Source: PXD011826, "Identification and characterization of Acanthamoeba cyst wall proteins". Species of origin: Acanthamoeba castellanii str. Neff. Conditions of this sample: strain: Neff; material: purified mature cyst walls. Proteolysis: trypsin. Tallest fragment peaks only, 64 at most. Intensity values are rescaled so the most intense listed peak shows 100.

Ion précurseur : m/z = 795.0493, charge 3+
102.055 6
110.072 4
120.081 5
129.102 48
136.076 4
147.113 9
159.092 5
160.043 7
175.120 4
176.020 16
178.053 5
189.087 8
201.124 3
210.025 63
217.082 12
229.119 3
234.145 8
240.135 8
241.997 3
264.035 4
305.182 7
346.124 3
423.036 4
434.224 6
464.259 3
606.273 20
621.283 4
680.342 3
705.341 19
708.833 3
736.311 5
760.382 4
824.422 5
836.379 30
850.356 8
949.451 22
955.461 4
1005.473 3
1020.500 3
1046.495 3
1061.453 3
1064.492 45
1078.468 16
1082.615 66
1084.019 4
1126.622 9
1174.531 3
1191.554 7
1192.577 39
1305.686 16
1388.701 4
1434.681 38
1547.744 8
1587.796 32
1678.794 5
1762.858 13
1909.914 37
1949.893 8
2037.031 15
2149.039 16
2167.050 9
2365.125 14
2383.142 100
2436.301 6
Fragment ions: 147.113 (y1) | 234.145 (y2) | 305.182 (y3) | 434.224 (y4) | 606.273 (y6) | 705.341 (y7) | 836.379 (y8) | 949.451 (y9) | 1064.492 (y10) | 1192.577 (y11) | 1305.686 (y12) | 824.422 (y15++) | 1762.858 (y16) | 1909.914 (y17) | 955.461 (y17++) | 2167.050 (y19) | 1084.019 (y19++) | 217.082 (b2) | 346.124 (b3) | 621.283 (b5) | 736.311 (b6) | 850.356 (b7) | 1078.468 (b9) | 1191.554 (b10) | 1434.681 (b12) | 1547.744 (b13) | 1678.794 (b14) | 1949.893 (b17) | 129.102 (y1-H2O) | 1046.495 (y10-H2O) | 2149.039 (y19-H2O) | 1061.453 (b9-NH3) | 1174.531 (b10-NH3) | 708.833 (b12-H2O++) | 189.087 (a2) | 2383.142 (p) | 201.124 (internal-VE-CO) | 229.119 (internal-VE) | 102.055 (imm. E) | 120.081 (imm. F)
Leading candidate: SEEKFDNVEIKDIMVGDEASK (secure, 99%)
Modified residues: none
Cleavages seen: 17 of 20
Observed mass: 2382.126 Da
Order taken from the database: S1-E2, V8-E9, G16-D17